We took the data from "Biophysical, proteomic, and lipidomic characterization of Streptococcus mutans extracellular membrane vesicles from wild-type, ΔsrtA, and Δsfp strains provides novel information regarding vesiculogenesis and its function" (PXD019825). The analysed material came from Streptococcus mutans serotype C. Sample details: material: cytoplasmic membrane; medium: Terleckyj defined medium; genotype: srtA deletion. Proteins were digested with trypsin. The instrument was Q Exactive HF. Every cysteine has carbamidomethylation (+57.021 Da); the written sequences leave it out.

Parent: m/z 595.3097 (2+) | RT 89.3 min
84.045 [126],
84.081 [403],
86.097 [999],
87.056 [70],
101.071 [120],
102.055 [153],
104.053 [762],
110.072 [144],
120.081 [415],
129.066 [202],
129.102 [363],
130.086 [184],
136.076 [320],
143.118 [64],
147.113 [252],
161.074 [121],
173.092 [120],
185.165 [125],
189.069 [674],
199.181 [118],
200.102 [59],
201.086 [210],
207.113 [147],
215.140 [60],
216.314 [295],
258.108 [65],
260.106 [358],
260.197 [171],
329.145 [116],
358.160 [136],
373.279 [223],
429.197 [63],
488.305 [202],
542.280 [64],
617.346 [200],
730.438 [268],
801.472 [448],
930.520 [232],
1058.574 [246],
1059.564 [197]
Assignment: MGAEAIQ[Deamidated]DLLK
Confidence: almost certain, 99%
Next best: none
Mods: deamidation on Q7
Calculated monoisotopic mass: 1188.6060 Da
Precursor mass error: -1.0 ppm
Intensity explained: 78%
Bond coverage: 10 of 10
From protein: DNA-directed RNA polymerase subunit beta' (rpoC, Q8DS47)
Measured neutral mass: 1188.605 Da
Order not fixed by the main ion series: none
Fragment annotation: 84.045 (imm(E-H2O)), 84.081 (imm(K-NH3)), 86.097 (imm(L/I)), 101.071 (int(GA-CO)), 102.055 (imm(E)), 104.053 (imm(M)), 129.066 (int(GA)), 129.102 (y1-H2O), 130.086 (y1-NH3), 147.113 (y1), 161.074 (a2), 173.092 (int(AE-CO)), 189.069 (b2), 201.086 (int(AE)), 258.108 (int(GAE)), 260.106 (b3), 260.197 (y2), 329.145 (int(GAEA)), 358.160 (int(IQ[Deamidated]D)), 373.279 (y3), 429.197 (int(AIQ[Deamidated]D)), 488.305 (y4), 617.346 (y5), 730.438 (y6), 801.472 (y7), 930.520 (y8), 1058.574 (y10)